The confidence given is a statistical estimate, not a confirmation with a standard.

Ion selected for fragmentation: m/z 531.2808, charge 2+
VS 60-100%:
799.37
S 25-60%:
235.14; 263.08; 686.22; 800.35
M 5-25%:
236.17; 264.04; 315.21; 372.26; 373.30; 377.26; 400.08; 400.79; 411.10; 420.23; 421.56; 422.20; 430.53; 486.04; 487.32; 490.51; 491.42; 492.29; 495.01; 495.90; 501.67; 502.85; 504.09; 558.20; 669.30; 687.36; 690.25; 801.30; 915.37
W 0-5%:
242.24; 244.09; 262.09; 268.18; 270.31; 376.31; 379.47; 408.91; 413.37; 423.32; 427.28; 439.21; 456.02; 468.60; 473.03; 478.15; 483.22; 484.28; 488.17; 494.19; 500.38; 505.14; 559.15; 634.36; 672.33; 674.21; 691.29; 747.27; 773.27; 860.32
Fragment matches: 315.21 -> y3 +PAK, 372.26 -> y4 +G, 558.20 -> y5 +E(cam), 686.22 -> y6 +Q, 799.37 -> y7 +L, 263.08 -> b2 +YV, 376.31 -> b3 +L, 504.09 -> b4 +Q, 690.25 -> b5 +E(cam), 747.27 -> b6 +G, 915.37 -> b8 +PA, 669.30 -> y6-NH3, 672.33 -> b5-H2O, 235.14 -> a2, 373.30 -> y4 iso1, 505.14 -> b4 iso1, 559.15 -> y5 iso1, 687.36 -> y6 iso1, 800.35 -> y7 iso1
Possible peptides:
- YVLQE(cam)GPAK [probable]
Elemental formula: C48H76N12O15
Precursor error: -7.8 ppm
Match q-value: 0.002
Taxon: Pseudomonas putida
Neutral mass: 1060.547 Da
Stretches of unproven order: Y1-V2, P7-A8

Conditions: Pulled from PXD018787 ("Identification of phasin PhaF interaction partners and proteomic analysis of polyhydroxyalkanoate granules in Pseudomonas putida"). This one is from Pseudomonas putida KT2440. The sample: strain: KT2440; material: PHA granules; medium: M63 nitrogen-limited minimal medium with 15 mM sodium octanoate; time: 24 hours; extract: glycerol gradient granule isolation. The peptides come from proteins digested with trypsin. Note that the data were acquired on LTQ Orbitrap Velos with CID fragmentation. The fragment scans are low resolution (about ±0.5 m/z).